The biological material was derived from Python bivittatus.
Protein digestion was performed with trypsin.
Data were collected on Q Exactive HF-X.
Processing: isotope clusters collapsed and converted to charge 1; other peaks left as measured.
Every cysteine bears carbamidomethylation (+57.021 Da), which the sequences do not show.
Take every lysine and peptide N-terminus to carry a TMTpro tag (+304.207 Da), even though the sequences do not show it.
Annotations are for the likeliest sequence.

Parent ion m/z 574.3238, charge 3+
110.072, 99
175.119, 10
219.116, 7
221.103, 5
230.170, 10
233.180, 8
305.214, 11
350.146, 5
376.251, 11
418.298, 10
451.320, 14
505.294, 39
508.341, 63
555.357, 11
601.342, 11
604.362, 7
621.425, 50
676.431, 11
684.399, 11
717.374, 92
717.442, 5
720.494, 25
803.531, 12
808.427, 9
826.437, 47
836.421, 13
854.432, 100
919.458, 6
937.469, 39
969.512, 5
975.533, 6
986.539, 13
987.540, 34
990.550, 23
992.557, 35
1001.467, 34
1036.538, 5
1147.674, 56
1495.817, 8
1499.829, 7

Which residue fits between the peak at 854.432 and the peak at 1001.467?
The residue mass of methionine (M) with oxidation is 147.035, which matches the gap of 147.035.

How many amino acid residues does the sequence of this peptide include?
It contains 10 residues.

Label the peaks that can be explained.
y_1 (451.320), y_2 (508.341), y_3 (621.425), y_4 (720.494), b_1 (376.251), b_2 (505.294), b_4 (717.374), b_5 (854.432), b_6 (1001.467), y_5-CH4SO (803.531), b_5-H2O (836.421), b_6-CH4SO (937.469), b_7-CH4SO (1036.538), a_5 (826.437), int. PDH (350.146), immonium H (110.072), whole tag (305.214)

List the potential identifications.
AEPDHM[Oxidation]VLGK - confident, 99%